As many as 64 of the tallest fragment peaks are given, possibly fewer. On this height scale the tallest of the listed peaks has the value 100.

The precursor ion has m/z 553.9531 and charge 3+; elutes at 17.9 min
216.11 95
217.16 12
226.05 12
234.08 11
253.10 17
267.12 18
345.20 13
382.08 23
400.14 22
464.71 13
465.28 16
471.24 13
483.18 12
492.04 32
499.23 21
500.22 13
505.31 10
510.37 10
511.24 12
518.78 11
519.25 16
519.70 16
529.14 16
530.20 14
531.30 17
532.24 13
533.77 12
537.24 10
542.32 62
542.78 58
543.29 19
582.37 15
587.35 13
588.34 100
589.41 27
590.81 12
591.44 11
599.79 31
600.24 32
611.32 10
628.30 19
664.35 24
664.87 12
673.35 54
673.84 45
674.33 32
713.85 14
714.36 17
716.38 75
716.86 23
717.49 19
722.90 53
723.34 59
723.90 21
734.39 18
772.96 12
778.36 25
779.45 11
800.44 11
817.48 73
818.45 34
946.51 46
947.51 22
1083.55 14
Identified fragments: 345.20: y3 +AVR, 531.30: y5 +SV, 588.34: y6 +G, 716.38: y7 +K, 817.48: y8 +T, 946.51: y9 +E, 1083.55: y10 +H, 542.32: y10(2+), 599.79: y11(2+) +D, 673.35: y12(2+) +F, 723.34: y13(2+) +V, 216.11: b2 +SQ, 714.36: b6, 537.24: b9(2+) +ETK, 800.44: y8-NH3, 734.39: b14-H2O(2+), 589.41: y6+i, 818.45: y8+i, 947.51: y9+i
Suggested sequence: SQVFDHETKGSVAVR
Probability correct: 99%
Mods: none
Calculated mass: 1658.8376 Da
Precursor error: -0.1 ppm
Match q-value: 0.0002
Protein match: Probable RNA-binding protein 19 (RBM19, Q9Y4C8)
Protein positions: 537-551
Measured neutral mass: 1658.837 Da
Residues whose order the peaks leave open: S1-Q2, S11-V12, A13-R15

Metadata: Sample origin: Homo sapiens. Conditions of this sample: strain: HEK293A; material: cells; genotype: co-transfected NTD-RRP1B and CTD-PP1g split TurboID; treatment: biotin labeling; time: 4 h biotin labeling; extract: streptavidin affinity purification, on-bead digestion. enzyme=trypsin. Fragmentation by HCD; spectra measured on LTQ Orbitrap. Low-resolution MS/MS; allow 0.5 m/z on fragment masses.